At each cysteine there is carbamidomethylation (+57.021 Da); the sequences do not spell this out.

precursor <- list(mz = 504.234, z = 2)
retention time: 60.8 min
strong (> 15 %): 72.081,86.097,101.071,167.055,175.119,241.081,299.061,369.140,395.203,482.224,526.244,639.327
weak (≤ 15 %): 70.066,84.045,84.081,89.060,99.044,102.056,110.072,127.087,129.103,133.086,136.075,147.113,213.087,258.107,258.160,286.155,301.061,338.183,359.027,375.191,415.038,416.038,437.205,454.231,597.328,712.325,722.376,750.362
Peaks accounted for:
175.12 y1
338.18 y2
395.20 y3
526.24 y4
639.33 y5
241.08 b2
369.14 b3
482.22 b4
750.36 y6-NH3
84.05 a1
213.09 a2
454.23 a4
258.11 internal-EQ
86.10 imm(L/I)
101.07 imm(Q)
102.06 imm(E)
136.08 imm(Y)
Match: (-17.03)-QEQLMGYR
Match probability: 0.99
PTMs: cyclisation to pyroglutamate on the N-terminus | Bonds covered: 6 of 7 | Protein: E3 SUMO-protein ligase CBX4 (CBX4, O00257)

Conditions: Species of origin: Homo sapiens. Experimental condition: strain: U2OS; extract: His10-SUMO-2 conjugate purification (denaturing). The proteins underwent trypsin digestion. Method used for fragmentation: HCD.